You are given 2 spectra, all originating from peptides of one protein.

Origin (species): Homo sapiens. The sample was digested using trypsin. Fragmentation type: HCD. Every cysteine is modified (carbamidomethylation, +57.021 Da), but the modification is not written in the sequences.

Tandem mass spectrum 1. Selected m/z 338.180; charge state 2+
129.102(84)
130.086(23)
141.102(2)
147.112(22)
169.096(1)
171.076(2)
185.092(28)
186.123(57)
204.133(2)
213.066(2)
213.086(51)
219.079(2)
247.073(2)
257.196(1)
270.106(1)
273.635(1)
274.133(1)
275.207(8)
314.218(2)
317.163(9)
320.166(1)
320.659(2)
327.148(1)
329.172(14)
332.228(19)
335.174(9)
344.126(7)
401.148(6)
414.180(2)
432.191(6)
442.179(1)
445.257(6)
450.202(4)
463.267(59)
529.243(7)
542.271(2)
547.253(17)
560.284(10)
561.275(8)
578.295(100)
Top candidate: PDMGKK
Estimated confidence: probable, 90%
Assignments:
| m/z | ion |
|---|---|
| 129.10 | y1-H2O |
| 130.09 | y1-NH3 |
| 147.11 | y1 |
| 185.09 | a2 |
| 186.12 | internal GK |
| 213.09 | b2 |
| 219.08 | internal DM-CO |
| 247.07 | internal DM |
| 257.20 | y2-H2O |
| 275.21 | y2 |
| 314.22 | y3-H2O |
| 317.16 | internal MGK |
| 329.17 | precursor-H2O^2+ |
| 332.23 | y3 |
| 344.13 | b3 |
| 401.15 | b4 |
| 432.19 | internal DMGK |
| 445.26 | y4-H2O |
| 463.27 | y4 |
| 529.24 | b5 |
| 560.28 | y5-H2O |
| 578.30 | y5 |

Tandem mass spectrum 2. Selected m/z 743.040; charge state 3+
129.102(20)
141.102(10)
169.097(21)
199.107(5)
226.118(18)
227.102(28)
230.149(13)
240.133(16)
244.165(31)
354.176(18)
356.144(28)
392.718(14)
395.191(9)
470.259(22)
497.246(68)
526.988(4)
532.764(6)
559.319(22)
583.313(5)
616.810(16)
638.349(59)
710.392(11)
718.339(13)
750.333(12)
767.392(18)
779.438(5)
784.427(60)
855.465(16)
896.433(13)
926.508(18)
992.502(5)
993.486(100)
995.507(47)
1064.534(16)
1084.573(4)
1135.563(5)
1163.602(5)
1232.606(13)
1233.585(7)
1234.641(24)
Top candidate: TKPQQPVSEPAAPEQ(deam)PAPEPK
Estimated confidence: probable, 90%
Assignments:
| m/z | ion |
|---|---|
| 129.10 | y1-H2O |
| 141.10 | internal PA-CO |
| 169.10 | internal PA |
| 199.11 | internal EP-CO |
| 226.12 | internal PQ |
| 227.10 | internal EP |
| 230.15 | b2 |
| 240.13 | internal PAA |
| 244.17 | y2 |
| 354.18 | internal PQQ |
| 356.14 | internal PEQ(deam) |
| 395.19 | internal Q(deam)PAP |
| 470.26 | y4 |
| 497.25 | y9^2+ |
| 532.76 | y10^2+ |
| 583.31 | b5 |
| 616.81 | y12^2+ |
| 638.35 | y6 |
| 767.39 | y7 |
| 779.44 | b7 |
| 896.43 | y8 |
| 993.49 | y9 |
| 995.51 | b9 |
| 1064.53 | y10 |
| 1135.56 | y11 |
| 1163.60 | b11 |
| 1232.61 | y12 |
| 1234.64 | b12 |

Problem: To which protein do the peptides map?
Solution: Rabphilin-3A (RPH3A, Q9Y2J0).

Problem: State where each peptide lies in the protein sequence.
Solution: TKPQQPVSEPAAPEQPAPEPK (175-195), PDMGKK (596-601).

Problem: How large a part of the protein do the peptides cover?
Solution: 4% of the sequence (27 out of 694 residues).